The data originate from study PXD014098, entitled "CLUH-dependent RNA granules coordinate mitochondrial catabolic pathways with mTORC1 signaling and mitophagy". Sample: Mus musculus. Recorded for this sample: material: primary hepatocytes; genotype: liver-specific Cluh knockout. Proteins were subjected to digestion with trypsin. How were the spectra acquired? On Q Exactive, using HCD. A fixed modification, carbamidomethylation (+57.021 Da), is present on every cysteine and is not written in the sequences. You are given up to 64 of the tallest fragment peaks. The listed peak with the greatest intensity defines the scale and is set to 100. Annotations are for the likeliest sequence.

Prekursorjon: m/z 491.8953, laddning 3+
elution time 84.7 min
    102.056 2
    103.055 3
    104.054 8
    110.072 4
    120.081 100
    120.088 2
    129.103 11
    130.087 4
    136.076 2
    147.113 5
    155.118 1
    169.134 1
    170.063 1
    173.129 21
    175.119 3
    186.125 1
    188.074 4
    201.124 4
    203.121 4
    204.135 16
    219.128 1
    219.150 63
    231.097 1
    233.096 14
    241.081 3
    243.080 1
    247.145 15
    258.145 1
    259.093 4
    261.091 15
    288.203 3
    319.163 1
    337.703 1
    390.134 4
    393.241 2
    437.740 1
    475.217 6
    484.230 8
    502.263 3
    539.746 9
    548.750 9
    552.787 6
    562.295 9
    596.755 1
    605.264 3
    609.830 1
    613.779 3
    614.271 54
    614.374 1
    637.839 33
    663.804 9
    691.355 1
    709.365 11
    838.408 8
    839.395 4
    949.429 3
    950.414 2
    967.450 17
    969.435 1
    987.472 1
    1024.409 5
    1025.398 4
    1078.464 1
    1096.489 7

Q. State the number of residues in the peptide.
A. Peptide length = 12 residues.

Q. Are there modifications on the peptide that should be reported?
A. Modified: yes (deamidation on Q4).

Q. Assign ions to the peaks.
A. y1 (147.11), y2 (204.14), y3 (319.16), y5 (562.30), y6 (709.37), y7 (838.41), y8 (967.45), y8++ (484.23), y9 (1096.49), y9++ (548.75), y10++ (614.27), y11++ (663.80), b2 (247.15), y1-H2O (129.10), y1-NH3 (130.09), y2-H2O (186.13), y6-H2O (691.36), y9-H2O++ (539.75), y10-H2O++ (605.26), a2 (219.15), int Q(+0.98)E-CO (231.10), int MQ(+0.98)-CO (233.10), int Q(+0.98)E-H2O (241.08), int Q(+0.98)E (259.09), int MQ(+0.98) (261.09), int MQ(+0.98)E (390.13), immonium E (102.06), immonium M (104.05), immonium F (120.08)

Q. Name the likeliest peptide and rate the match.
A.
#1 FVMQ(+0.98)EEFSRDGK | secure, 99%

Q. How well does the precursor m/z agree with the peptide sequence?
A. Calc. m/z 491.8941, error +2.4 ppm.

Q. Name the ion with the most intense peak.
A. m/z: 120.081 | Ion: immonium F | Description: the immonium ion of phenylalanine

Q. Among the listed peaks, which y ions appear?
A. y1, y2, y3, y5, y6, y7, y8, y9, y10 and y11.